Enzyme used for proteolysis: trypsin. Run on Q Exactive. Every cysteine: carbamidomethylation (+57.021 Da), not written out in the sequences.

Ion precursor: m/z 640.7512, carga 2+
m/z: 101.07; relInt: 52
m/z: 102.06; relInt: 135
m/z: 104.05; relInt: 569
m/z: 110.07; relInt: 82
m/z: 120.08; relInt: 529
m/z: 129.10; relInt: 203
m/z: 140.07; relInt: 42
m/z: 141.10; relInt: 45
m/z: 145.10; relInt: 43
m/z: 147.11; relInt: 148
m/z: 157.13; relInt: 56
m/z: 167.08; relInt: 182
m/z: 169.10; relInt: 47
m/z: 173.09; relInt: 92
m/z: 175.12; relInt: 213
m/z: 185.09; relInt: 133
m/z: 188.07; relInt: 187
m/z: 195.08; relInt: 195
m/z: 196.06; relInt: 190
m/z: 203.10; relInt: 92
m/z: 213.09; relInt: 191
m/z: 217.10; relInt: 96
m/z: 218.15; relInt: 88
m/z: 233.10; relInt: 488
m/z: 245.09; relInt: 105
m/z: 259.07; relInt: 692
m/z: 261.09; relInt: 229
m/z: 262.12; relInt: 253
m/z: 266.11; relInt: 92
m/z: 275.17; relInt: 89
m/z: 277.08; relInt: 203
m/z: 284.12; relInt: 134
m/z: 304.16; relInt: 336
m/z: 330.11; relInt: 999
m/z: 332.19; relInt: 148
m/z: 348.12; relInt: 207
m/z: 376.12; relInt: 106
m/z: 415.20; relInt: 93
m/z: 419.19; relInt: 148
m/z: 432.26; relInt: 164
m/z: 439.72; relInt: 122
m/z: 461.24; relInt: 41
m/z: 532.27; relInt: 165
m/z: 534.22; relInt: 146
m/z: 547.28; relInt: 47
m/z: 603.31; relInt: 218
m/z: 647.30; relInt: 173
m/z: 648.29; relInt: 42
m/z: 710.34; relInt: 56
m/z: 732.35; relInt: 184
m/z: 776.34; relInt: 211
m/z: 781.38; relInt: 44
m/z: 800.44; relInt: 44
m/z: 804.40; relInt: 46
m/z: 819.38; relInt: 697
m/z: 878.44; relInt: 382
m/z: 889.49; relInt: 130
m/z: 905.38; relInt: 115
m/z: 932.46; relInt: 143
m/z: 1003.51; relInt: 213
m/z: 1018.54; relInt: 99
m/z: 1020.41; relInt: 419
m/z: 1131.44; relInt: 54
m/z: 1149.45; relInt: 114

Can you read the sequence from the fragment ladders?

The precursor sits at m/z 640.7512 with charge 2+, so the neutral mass is 1279.488 Da.

y series read C-terminus first; origin at water plus a proton (19.018):
y1 175.12: +156.10 = R
y2 304.16: +129.04 = E
y3 419.19: +115.03 = D
y4 534.22: +115.03 = D
y5 647.30: +113.08 = L/I
y6 776.34: +129.04 = E
y7 905.38: +129.04 = E
y8 1020.41: +115.03 = D
y9 1149.45: +129.04 = E
Last y ion to MH+: 131.05 = M

b series (read from the N-terminus; start 1.007, a proton):
b2 261.09: +260.08 = perhaps E + M (order unknown)
b3 376.12: +115.03 = D

The peptide matched here is MEDEELDDER; its mass is calculated as 1279.487 Da. Caveat: nothing in these steps tells L from I.

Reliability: 0.99
Peak assignments: 102.06 Imm-E; 104.05 Imm-M; 175.12 y1; 233.10 a2; 261.09 b2; 304.16 y2; 348.12 a3; 376.12 b3; 419.19 y3; 534.22 y4; 647.30 y5; 776.34 y6; 905.38 y7; 1020.41 y8; 1131.44 y9-H2O; 1149.45 y9